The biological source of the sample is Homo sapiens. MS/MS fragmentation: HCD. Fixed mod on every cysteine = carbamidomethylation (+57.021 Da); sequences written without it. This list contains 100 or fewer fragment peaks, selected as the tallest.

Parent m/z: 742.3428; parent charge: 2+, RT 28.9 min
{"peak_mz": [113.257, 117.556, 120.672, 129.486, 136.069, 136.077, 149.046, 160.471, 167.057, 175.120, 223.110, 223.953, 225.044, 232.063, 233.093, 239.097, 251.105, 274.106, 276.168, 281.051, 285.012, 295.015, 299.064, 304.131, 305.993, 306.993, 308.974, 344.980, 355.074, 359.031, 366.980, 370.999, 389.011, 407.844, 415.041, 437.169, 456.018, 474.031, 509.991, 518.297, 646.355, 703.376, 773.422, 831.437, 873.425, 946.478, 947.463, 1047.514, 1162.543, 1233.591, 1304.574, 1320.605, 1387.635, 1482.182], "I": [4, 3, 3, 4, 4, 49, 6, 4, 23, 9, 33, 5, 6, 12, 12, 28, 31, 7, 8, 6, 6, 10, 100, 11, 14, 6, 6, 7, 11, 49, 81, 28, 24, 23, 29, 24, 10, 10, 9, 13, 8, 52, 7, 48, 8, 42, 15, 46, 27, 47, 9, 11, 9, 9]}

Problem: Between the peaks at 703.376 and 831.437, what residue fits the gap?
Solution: Delta = 128.061; match: glutamine (Q) (residue mass 128.059).

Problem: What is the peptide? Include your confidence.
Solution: YSADTDQGQELTR (high, 99%)

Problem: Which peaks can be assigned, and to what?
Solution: 175.120 y1 | 276.168 y2 | 518.297 y4 | 646.355 y5 | 703.376 y6 | 831.437 y7 | 1047.514 y9 | 1162.543 y10 | 1320.605 y12 | 251.105 b2 | 437.169 b4 | 233.093 b2-18 | 304.131 b3-18 | 223.110 a2 | 274.106 int SAD | 136.077 immonium Y